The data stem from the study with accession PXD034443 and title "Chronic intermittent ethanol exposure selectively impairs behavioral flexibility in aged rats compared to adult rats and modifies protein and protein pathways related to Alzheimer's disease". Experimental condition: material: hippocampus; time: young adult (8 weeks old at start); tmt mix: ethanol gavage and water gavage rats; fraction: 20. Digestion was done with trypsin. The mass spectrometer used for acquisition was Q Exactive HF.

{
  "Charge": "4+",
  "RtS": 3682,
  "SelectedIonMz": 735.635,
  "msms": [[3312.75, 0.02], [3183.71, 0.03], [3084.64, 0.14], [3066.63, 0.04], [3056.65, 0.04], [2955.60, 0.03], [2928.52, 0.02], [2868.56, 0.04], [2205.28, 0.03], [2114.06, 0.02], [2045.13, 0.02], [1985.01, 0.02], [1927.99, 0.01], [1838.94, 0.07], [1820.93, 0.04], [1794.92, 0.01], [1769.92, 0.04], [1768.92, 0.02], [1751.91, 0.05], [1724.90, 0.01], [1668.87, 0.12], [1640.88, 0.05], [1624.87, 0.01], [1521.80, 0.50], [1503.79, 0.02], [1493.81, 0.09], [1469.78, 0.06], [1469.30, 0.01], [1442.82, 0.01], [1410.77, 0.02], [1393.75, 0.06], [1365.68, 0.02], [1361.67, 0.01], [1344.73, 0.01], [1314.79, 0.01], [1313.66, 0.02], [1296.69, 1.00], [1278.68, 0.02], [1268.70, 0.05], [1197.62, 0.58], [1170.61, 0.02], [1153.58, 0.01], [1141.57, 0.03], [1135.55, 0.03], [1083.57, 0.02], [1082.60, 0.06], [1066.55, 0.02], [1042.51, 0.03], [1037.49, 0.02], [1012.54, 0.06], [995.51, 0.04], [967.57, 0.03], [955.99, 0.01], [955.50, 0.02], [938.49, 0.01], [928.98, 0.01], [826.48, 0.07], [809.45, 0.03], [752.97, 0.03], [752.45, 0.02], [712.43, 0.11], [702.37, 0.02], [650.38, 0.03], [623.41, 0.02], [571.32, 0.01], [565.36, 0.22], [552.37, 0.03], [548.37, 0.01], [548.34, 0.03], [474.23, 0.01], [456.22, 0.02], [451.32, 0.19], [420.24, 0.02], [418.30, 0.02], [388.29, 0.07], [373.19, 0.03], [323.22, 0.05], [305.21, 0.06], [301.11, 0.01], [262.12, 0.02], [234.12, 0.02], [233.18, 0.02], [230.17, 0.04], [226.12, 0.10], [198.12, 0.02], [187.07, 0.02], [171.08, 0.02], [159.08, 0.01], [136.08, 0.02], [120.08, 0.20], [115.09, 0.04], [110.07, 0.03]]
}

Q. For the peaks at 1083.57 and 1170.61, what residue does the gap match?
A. Delta = 87.04; match: serine (S) (residue mass 87.03).

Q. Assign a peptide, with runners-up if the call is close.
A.
1) (tmtpro)-DK(tmtpro)DDDVPQFTSAGENFNK(tmtpro): almost certain

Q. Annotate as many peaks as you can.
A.
451.32  y1
565.36  y2
712.43  y3
826.48  y4
1012.54  y6
1083.57  y7
1170.61  y8
420.24  b1
967.57  b3
1082.60  b4
1197.62  b5
1296.69  b6
1393.75  b7
1521.80  b8
1668.87  b9
1769.92  b10
928.98  b11++
1927.99  b12
1985.01  b13
2114.06  b14
548.34  y2-NH3
809.45  y4-NH3
938.49  y5-NH3
995.51  y6-NH3
1066.55  y7-NH3
1153.58  y8-NH3
1724.90  y13-H2O
1278.68  b6-H2O
1503.79  b8-H2O
1751.91  b10-H2O
1838.94  b11-H2O
955.99  b12-NH3++
1268.70  a6
1493.81  a8
1640.88  a9
159.08  SA internal
187.07  GE internal
198.12  PQ-CO internal
226.12  PQ internal
234.12  NF-CO internal
262.12  NF internal
301.11  GEN internal
373.19  PQF internal
474.23  PQFT internal
120.08  F immonium
305.21  cleaved tag